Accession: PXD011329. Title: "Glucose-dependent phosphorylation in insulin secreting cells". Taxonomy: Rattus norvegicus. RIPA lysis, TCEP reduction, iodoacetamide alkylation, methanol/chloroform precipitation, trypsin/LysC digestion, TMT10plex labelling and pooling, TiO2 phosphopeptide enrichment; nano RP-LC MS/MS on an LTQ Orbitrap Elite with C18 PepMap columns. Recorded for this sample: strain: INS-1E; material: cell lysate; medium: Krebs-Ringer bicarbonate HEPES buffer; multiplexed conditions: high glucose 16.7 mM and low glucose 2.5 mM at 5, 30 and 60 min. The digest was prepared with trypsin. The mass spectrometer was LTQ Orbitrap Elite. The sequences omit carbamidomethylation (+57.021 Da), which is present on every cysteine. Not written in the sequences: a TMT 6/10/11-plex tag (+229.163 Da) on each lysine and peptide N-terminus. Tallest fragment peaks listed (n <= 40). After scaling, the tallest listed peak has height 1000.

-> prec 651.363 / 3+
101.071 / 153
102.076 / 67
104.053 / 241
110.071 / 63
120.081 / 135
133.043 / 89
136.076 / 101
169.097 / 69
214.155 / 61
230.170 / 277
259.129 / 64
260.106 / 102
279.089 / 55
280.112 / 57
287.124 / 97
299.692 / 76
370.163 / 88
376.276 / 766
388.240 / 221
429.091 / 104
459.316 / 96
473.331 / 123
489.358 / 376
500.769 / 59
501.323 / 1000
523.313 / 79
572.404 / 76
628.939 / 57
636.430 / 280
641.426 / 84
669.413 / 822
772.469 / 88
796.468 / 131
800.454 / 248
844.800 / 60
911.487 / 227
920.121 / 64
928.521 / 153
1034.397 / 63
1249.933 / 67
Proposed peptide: SAIPAMQLDCFIK (prob. 99%)
Mods: only the fixed ones; Formula: C82[13C]8H148N18[15N]2O23S2; Monoisotopic mass: 1951.0677 Da; Share of listed intensity explained: 75%; Backbone bonds with an ion: 9 of 12; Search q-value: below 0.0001; From protein: Peflin (Pef1, Q641Z8); Protein positions: 232-244; Order not fixed by the main ion series: S1-A2, P4-A5, D9-C10
Explained peaks:
ion	m/z
Q immonium	101.071
M immonium	104.053
F immonium	120.081
C(cam) immonium	133.043
int(PA)	169.097
tag ion	230.170
int(MQ)	260.106
y1	376.276
b2	388.240
a3	473.331
y2	489.358
b3	501.323
y3	636.430
b5	669.413
b6	800.454
y5	911.487
b7	928.521